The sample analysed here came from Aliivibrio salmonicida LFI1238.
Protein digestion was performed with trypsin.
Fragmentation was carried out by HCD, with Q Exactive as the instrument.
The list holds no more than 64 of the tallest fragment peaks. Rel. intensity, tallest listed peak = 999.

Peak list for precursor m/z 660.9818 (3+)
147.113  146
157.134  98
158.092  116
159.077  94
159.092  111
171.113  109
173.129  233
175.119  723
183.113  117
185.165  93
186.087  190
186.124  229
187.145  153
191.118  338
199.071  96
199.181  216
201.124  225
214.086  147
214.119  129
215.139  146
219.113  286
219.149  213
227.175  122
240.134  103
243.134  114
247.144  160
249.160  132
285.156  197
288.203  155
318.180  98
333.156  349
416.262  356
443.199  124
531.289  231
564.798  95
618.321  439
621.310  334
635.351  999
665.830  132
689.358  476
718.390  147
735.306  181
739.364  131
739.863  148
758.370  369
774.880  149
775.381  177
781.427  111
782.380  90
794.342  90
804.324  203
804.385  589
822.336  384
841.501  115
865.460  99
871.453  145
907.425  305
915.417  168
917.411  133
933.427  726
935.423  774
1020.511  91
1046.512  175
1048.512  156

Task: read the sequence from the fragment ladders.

The precursor has m/z 660.9818 and charge 3+, which gives a neutral mass of 1979.924 Da.

The y series is read from the C-terminus and starts from water plus a proton (19.018):
y1 175.119: +156.101 = R
y2 288.203: +113.084 = L/I
y3 416.262: +128.059 = Q
y4 531.289: +115.027 = D
y5 618.321: +87.032 = S
y6 689.358: +71.037 = A
y7 804.385: +115.027 = D
y8 933.427: +129.042 = E
y9 1046.512: +113.085 = L/I
Remainder from the last y ion to MH+: 934.42 = a stretch that the mass alone does not identify

Series: b; read from: N-terminus; start: a proton (1.007):
b(n) 443.199: +442.192 = a stretch that the mass alone does not identify
b(n) 735.306: +292.107 = a gap (could be E + Y, in either order)
b(n) 822.336: +87.030 = S
b(n) 935.423: +113.087 = L/I
b(n) 1048.512: +113.089 = L/I

From these steps alone: [442.192 Da][292.107 Da]SLLEDASDQLR. Mass does not tell L from I, so L stands for either.

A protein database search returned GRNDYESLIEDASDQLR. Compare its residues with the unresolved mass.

- GRND: calculated 442.192, observed 442.192
- YE: calculated 292.106, observed 292.107
The whole peptide comes to 1979.918 Da, against 1979.924 measured.

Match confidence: secure, 99%
Fragment matches:
175.119  y1
288.203  y2
416.262  y3
531.289  y4
618.321  y5
689.358  y6
804.385  y7
933.427  y8
1046.512  y9
443.199  b4
735.306  b6
822.336  b7
935.423  b8
1048.512  b9
158.092  y1-NH3
915.417  y8-H2O
804.324  b7-H2O
917.411  b8-H2O
794.342  a7
907.425  a8
1020.511  a9
159.077  AS internal
173.129  SL-CO internal
183.113  SL-H2O internal
199.181  LI-CO internal
201.124  SL internal
215.139  IE-CO internal
227.175  LI internal
243.134  IE internal
Probable co-eluting peptide: FANVAFSDGSLLHGFNQR [z=3] - b2 219.113, b3 333.156, y5 621.310, y6 758.370, y7 871.453